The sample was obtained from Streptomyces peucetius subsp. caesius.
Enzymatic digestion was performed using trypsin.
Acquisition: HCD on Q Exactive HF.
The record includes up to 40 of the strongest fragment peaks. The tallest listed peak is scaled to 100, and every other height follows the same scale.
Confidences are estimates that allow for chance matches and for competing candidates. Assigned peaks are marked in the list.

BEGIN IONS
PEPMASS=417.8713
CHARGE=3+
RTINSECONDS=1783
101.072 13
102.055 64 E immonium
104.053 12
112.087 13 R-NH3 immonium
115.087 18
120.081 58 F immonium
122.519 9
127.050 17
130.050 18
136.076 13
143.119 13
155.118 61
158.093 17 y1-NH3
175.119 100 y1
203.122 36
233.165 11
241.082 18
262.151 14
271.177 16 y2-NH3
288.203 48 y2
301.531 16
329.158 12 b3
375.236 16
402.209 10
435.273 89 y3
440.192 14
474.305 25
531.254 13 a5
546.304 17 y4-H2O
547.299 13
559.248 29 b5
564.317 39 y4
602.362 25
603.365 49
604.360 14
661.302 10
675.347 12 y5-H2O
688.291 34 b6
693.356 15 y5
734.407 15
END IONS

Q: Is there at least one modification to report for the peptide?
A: Modifications to report: none.

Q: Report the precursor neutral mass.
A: The neutral mass is 1250.592 Da, from (m/z − 1.00728) × 3.

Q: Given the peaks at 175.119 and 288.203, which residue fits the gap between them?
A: Here the gap is 113.084, a match for leucine or isoleucine (L/I) with its residue mass of 113.084.

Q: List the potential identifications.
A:
  GDRTEEEFLR (prob. 99%)

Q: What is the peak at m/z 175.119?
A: At m/z 175.119: y1, corresponding to the last residue (R), charge 1+.

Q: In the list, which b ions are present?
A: b3, b5 and b6.

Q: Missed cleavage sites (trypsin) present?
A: 1 missed: after R3.

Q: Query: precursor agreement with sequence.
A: By calculation the m/z is 417.8703, which means an error of +2.3 ppm.